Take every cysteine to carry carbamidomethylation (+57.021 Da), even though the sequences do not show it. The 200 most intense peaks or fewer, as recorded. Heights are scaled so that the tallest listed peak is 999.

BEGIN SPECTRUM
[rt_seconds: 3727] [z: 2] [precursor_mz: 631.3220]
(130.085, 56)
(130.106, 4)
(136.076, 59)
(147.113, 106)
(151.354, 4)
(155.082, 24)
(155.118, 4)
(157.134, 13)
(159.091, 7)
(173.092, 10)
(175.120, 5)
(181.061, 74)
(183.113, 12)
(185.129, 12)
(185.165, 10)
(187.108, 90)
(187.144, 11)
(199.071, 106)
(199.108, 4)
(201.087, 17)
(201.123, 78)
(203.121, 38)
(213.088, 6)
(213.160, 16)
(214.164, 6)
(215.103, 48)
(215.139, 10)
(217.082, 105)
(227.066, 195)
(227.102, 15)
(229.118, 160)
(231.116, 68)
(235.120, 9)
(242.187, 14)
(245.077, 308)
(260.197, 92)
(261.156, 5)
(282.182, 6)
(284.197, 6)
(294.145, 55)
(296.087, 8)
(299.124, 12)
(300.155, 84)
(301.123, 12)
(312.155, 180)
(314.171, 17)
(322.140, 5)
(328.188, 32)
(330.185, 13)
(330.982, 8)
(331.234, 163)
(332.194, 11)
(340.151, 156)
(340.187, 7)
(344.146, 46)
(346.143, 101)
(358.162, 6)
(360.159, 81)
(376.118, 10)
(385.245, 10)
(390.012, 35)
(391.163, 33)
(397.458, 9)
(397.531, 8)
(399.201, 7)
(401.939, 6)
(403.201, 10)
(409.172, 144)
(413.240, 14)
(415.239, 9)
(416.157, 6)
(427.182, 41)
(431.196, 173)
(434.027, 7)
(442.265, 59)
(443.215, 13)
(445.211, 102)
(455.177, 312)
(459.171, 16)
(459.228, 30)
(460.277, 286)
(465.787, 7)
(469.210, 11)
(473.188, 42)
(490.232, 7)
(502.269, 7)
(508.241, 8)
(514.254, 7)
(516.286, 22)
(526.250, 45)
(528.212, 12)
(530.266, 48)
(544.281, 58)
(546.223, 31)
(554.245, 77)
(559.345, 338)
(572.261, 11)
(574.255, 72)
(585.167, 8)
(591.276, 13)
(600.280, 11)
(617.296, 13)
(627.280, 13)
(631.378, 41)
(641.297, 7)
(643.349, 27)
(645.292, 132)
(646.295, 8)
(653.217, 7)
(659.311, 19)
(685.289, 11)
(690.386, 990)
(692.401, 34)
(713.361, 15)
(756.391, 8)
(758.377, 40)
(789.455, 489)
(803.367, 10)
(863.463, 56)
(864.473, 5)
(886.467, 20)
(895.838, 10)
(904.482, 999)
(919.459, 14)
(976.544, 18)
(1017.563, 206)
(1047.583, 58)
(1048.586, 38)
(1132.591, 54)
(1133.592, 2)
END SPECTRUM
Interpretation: EDIDVMVEALK
Probability correct: 99%
Chemical formula: C54H92N12O20S | Error: +1.8 ppm | Explained intensity: 76% | Bonds covered: 10 of 10 | Stretches of unproven order: none
Ion assignments:
y_1-NH3: 130.085
y_1: 147.113
int(AL-CO): 157.134
int(EA-CO): 173.092
int(AL): 185.129
int(DV-CO): 187.108
int(EA): 201.087
int(DI-CO): 201.123
int(VM-CO): 203.121
int(DV): 215.103
a_2: 217.082
b_2-H2O: 227.066
int(DI): 229.118
int(VM): 231.116
y_2-H2O: 242.187
b_2: 245.077
y_2: 260.197
int(VEA): 300.155
int(EAL): 314.171
int(IDV): 328.188
int(VMV): 330.185
y_3: 331.234
b_3-H2O: 340.151
int(DID): 344.146
int(DVM): 346.143
b_3: 358.162
int(MVE): 360.159
int(VEAL): 413.240
int(MVEA): 431.196
y_4-H2O: 442.265
int(DIDV): 443.215
int(DVMV): 445.211
b_4-H2O: 455.177
int(IDVM): 459.228
y_4: 460.277
b_4: 473.188
b_5-H2O: 554.245
y_5: 559.345
b_5: 572.261
b_6-H2O: 685.289
y_6: 690.386
y_7: 789.455
y_8-H2O: 886.467
y_8: 904.482
y_9: 1017.563
y_10: 1132.591
y_10 13C: 1133.592

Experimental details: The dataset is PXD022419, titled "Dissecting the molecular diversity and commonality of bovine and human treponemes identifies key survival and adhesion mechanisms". Sample details: organism: Treponema phagedenis; material: cell pellet. Proteins were digested with trypsin. Spectra were acquired on Q Exactive.